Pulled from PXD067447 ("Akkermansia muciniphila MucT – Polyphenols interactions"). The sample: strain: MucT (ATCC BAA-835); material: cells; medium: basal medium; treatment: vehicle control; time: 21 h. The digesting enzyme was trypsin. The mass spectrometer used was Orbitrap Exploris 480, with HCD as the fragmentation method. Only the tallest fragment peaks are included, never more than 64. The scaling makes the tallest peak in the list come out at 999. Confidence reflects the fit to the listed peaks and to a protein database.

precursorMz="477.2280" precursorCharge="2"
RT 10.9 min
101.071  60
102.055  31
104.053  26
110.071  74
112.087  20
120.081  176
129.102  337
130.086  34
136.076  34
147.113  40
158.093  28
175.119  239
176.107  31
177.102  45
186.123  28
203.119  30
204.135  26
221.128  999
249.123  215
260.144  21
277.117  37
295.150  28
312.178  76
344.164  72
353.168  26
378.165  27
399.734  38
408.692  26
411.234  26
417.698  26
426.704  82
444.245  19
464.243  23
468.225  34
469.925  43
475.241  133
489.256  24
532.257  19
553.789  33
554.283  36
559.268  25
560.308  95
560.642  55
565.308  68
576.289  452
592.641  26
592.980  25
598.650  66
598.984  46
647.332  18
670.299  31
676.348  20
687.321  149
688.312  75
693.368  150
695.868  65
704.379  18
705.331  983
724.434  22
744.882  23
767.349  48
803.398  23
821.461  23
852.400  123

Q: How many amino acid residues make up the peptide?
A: Peptide length = 7 residues.

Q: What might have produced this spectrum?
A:
1. TFETYHR (99%)

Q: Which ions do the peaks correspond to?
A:
imm(E)	102.055
imm(H)	110.071
imm(R-17)	112.087
imm(F)	120.081
imm(Y)	136.076
y1-17	158.093
y1	175.119
a2	221.128
b2	249.123
int. FE	277.117
y2-17	295.150
y2	312.178
y5-18(2+)	344.164
y5(2+)	353.168
b3	378.165
y6-18(2+)	417.698
y6(2+)	426.704
p-18(2+)	468.225
y3	475.241
y4	576.289
y5-18	687.321
y5	705.331
y6	852.400

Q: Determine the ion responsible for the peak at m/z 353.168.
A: Ion y5(2+) is the peak at m/z 353.168: the last 5 residues (ETYHR), charge 2+.

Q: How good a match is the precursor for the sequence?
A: The calculated m/z equals 477.2274; accordingly, the error equals +1.2 ppm.

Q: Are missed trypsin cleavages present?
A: None were missed.

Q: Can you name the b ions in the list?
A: b2 and b3.